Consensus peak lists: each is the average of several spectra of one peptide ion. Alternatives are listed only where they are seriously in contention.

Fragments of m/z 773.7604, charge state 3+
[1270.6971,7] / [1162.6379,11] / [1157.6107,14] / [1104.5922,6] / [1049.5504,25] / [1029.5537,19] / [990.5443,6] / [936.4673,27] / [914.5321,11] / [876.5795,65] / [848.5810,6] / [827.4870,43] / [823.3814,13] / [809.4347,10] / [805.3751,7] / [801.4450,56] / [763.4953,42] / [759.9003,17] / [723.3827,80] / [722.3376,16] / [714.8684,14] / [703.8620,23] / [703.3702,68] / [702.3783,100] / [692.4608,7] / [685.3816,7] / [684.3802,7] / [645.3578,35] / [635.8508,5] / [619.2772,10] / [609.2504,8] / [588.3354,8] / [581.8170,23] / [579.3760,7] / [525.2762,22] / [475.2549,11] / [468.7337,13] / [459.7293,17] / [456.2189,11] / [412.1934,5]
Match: HTDPGTITLLLQDLVGGLQATR
Assignment confidence: secure
Other candidates: none
Modified residues: none
Formula: C101H171N29O33
Bond coverage: 13 of 21
Residues the ladder does not order: H1-T6, Q19-R22
Peaks accounted for:
| m/z | ion |
|---|---|
| 475.2549 | y4 |
| 588.3354 | y5 |
| 645.3578 | y6 |
| 702.3783 | y7 |
| 801.4450 | y8 |
| 914.5321 | y9 |
| 1029.5537 | y10 |
| 1157.6107 | y11 |
| 1270.6971 | y12 |
| 635.8508 | y12(2+) |
| 609.2504 | b6 |
| 722.3376 | b7 |
| 823.3814 | b8 |
| 412.1934 | b8(2+) |
| 936.4673 | b9 |
| 468.7337 | b9(2+) |
| 1049.5504 | b10 |
| 525.2762 | b10(2+) |
| 1162.6379 | b11 |
| 581.8170 | b11(2+) |
| 759.9003 | b14(2+) |
| 809.4347 | b15(2+) |
| 805.3751 | b8-H2O |
| 459.7293 | b9-H2O(2+) |
| 703.3702 | y7 iso1 |

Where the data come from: Sample: Zea mays. The method of fragmentation was CID.